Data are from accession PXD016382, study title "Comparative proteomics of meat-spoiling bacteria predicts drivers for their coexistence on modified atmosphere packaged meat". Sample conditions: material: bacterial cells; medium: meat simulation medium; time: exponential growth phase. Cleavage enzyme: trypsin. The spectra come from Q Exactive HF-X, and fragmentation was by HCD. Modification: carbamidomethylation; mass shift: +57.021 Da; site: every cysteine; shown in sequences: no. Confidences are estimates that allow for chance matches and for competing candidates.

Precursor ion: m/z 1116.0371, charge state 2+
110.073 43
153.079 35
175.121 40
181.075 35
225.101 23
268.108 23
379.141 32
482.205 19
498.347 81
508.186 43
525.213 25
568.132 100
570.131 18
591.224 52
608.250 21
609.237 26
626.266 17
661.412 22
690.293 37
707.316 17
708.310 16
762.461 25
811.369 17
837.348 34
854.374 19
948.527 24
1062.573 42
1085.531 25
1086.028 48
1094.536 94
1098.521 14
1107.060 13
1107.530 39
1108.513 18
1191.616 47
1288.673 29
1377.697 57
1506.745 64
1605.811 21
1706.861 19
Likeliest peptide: [+43.0058]-HSQETVEWENGETYPLIR
Est. probability: 90%
Other contenders: n/a
Chemical formula: C97H143N27O34
Intensity explained: 63%
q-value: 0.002
Organism: Carnobacterium divergens
Observed mass: 2230.060 Da
Assigned peaks: 110.073 [immonium H], 153.079 [a1], 175.121 [y1], 181.075 [b1], 268.108 [b2], 379.141 [b3-17], 498.347 [y4], 508.186 [b4-17], 525.213 [b4], 608.250 [b5-18], 609.237 [b5-17], 626.266 [b5], 661.412 [y5], 707.316 [b6-18], 708.310 [b6-17], 762.461 [y6], 837.348 [b7-17], 854.374 [b7], 948.527 [y8], 1062.573 [y9], 1107.530 [precursor-17^2], 1191.616 [y10], 1377.697 [y11], 1506.745 [y12], 1605.811 [y13], 1706.861 [y14]